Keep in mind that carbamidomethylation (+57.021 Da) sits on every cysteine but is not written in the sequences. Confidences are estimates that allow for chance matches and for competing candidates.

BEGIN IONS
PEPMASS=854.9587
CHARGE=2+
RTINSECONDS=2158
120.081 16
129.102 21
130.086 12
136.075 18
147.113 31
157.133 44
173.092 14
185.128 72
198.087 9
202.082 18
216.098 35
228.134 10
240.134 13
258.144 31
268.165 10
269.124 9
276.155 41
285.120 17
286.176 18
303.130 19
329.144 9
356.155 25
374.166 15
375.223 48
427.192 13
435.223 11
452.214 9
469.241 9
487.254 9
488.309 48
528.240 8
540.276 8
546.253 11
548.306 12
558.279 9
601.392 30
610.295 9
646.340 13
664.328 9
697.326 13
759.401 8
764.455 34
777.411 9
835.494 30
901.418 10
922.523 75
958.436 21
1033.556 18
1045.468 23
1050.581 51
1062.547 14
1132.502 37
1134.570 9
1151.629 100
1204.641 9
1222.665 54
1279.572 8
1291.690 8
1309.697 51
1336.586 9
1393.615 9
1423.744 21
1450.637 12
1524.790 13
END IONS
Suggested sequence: IATNSATQSAYLLVEK
Certainty: 99%
Molecular formula: C75H125N19O26 | Monoisotopic mass: 1707.9043 Da | Precursor mass error: -0.9 ppm | Matched intensity: 74% | Bonds covered: 14 of 15 | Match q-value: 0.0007 | Precursor neutral mass: 1707.903 Da | Stretches of unproven order: I1-A2
Ions assigned:
* 129.102 = y1-H2O
* 130.086 = y1-NH3
* 136.075 = Y immonium
* 147.113 = y1
* 157.133 = a2
* 173.092 = int(AT)
* 185.128 = b2
* 198.087 = int(TN-H2O)
* 202.082 = int(NS)
* 216.098 = int(TN)
* 258.144 = y2-H2O
* 268.165 = b3-H2O
* 276.155 = y2
* 285.120 = int(TNS-H2O)
* 286.176 = b3
* 303.130 = int(TNS)
* 374.166 = int(ATNS)
* 375.223 = y3
* 435.223 = int(SAYL)
* 469.241 = b5-H2O
* 487.254 = b5
* 488.309 = y4
* 540.276 = b6-H2O
* 601.392 = y5
* 764.455 = y6
* 835.494 = y7
* 922.523 = y8
* 1033.556 = y9-NH3
* 1050.581 = y9
* 1151.629 = y10
* 1222.665 = y11
* 1291.690 = y12-H2O
* 1309.697 = y12
* 1423.744 = y13
* 1524.790 = y14
Further peaks fit a co-eluting peptide: GSLGGGFSSGGFSGGSFSR (2+), giving y6 610.295, y7 697.326, y9 901.418, y10 958.436, y11 1045.468, y12 1132.502, y13 1279.572, y14 1336.586, y15 1393.615, y16 1450.637

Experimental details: The digest was prepared with trypsin. Spectra from Q Exactive HF, fragmentation method HCD.